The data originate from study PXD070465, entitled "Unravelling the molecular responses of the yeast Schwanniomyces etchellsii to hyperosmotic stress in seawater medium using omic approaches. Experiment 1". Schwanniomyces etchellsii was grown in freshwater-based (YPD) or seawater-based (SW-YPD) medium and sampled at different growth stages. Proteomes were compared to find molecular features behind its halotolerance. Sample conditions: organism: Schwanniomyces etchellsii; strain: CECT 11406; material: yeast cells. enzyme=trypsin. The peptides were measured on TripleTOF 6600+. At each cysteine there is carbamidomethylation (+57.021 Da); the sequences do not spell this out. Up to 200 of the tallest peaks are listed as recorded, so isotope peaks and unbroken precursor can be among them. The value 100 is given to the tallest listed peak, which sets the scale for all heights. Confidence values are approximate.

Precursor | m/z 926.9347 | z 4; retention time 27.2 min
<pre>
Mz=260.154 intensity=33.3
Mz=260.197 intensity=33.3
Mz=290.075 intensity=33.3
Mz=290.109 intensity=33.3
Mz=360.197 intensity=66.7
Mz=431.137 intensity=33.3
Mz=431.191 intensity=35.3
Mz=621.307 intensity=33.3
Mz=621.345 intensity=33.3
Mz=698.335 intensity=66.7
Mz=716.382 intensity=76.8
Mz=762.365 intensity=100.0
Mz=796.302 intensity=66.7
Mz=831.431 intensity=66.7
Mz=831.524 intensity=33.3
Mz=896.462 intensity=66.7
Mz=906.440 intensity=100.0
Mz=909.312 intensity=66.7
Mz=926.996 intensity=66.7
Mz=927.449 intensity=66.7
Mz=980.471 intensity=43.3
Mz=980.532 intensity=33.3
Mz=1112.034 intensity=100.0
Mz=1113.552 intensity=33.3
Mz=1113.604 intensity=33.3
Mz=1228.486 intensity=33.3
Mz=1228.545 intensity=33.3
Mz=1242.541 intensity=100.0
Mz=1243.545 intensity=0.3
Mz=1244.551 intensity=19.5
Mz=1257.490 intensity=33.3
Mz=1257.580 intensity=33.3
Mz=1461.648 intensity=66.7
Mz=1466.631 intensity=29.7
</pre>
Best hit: LNKDYQKPWFGVNAEGVCDLQDM(+15.99)TYQEVANR
Confidence: 60%
Competing matches: anything else [40%]
Fragment assignments: y3 at 360.197, y6 at 716.382, y8 at 980.471, y10 at 1242.541, b6 at 762.365, b14^2+ at 831.431, y12-NH3 at 1466.631, y22-H2O^2+ at 1257.580, y10 13C at 1243.545